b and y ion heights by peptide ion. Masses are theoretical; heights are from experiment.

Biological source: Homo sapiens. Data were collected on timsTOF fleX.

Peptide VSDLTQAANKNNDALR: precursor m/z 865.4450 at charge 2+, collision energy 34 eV
(302.135, 63) b3
(359.240, 42) y3
(415.219, 35) b4
(474.267, 83) y4
(516.266, 29) b5
(588.310, 68) y5
(702.353, 38) y6
(715.362, 79) b7
(786.399, 100) b8
(830.448, 52) y7
(944.491, 50) y8
(1015.528, 77) y9
(1028.537, 73) b10
(1086.565, 54) y10
(1214.624, 46) y11
(1315.671, 40) y12
(1371.650, 47) b13

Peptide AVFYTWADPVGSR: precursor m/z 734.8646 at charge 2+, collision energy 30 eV
(318.181, 38) b3
(515.294, 94) y5
(582.292, 82) b5
(701.358, 95) y7
(887.437, 12) y8
(954.436, 100) b8
(988.485, 81) y9

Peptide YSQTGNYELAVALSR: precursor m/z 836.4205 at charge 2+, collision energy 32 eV
(262.151, 49) y2
(375.235, 42) y3
(379.161, 57) b3
(446.272, 100) y4
(480.209, 90) b4
(537.230, 21) b5
(545.341, 25) y5
(616.378, 84) y6
(651.273, 53) b6
(729.462, 70) y7
(814.337, 27) b7
(858.504, 60) y8
(943.379, 54) b8
(1021.568, 28) y9
(1056.463, 27) b9
(1127.500, 16) b10
(1135.611, 25) y10
(1192.632, 36) y11
(1226.569, 31) b11
(1293.680, 10) y12
(1297.606, 18) b12
(1410.690, 29) b13

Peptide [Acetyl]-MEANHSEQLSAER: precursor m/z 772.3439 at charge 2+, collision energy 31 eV
(374.138, 84) b3
(462.231, 87) y4
(575.315, 100) y5
(625.240, 75) b5
(703.373, 51) y6
(712.272, 65) b6
(832.416, 68) y7
(841.315, 26) b7
(919.448, 36) y8
(969.373, 74) b8
(1056.507, 59) y9
(1082.457, 66) b9
(1241.587, 49) y11
(1370.630, 29) y12

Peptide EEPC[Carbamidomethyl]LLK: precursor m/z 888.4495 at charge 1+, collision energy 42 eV
(373.281, 11) y3
(516.176, 12) b4
(629.260, 22) b5
(630.364, 100) y5
(742.344, 57) b6
(759.407, 11) y6

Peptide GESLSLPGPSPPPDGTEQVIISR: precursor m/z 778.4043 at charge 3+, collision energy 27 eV
(474.219, 29) b5
(488.319, 41) y4
(587.304, 28) b6
(587.388, 35) y5
(684.356, 26) b7
(704.875, 33) y13^2+
(741.378, 39) b8
(825.428, 78) y16^2+
(873.955, 100) y17^2+
(925.463, 16) b10
(974.013, 42) y19^2+
(1408.743, 25) y13

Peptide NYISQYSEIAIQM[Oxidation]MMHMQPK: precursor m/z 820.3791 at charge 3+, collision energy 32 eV
(278.114, 31) b2
(391.198, 26) b3
(478.230, 15) b4
(606.288, 23) b5
(640.324, 17) y5
(645.795, 48) y10^2+
(681.313, 21) y11^2+
(737.856, 33) y12^2+
(769.352, 21) b6
(802.377, 52) y13^2+
(845.893, 23) y14^2+
(902.405, 12) y7
(927.424, 33) y15^2+
(985.426, 20) b8
(991.454, 30) y16^2+
(1034.970, 100) y17^2+
(1049.440, 8) y8
(1091.512, 48) y18^2+
(1098.510, 4) b9
(1169.547, 14) b10
(1177.499, 3) y9
(1290.583, 18) y10

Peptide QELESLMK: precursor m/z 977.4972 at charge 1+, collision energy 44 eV
(371.193, 68) b3
(391.237, 94) y3
(478.269, 56) y4
(500.235, 100) b4
(587.267, 51) b5
(700.351, 62) b6

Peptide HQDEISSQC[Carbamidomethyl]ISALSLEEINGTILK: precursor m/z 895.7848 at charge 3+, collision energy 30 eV
(260.197, 63) y2
(373.281, 72) y3
(474.329, 43) y4
(531.350, 43) y5
(543.219, 98) b9^2+
(608.843, 67) y11^2+
(645.393, 52) y6
(678.796, 79) b12^2+
(735.338, 53) b13^2+
(758.477, 71) y7
(778.854, 77) b14^2+
(835.396, 100) b15^2+
(887.520, 40) y8
(899.917, 88) b16^2+
(964.439, 31) b17^2+
(1016.562, 47) y9
(1020.981, 76) b18^2+
(1078.002, 88) b19^2+
(1106.513, 75) b20^2+
(1157.037, 60) b21^2+
(1216.678, 58) y11
(1285.548, 51) b11
(1356.585, 10) b12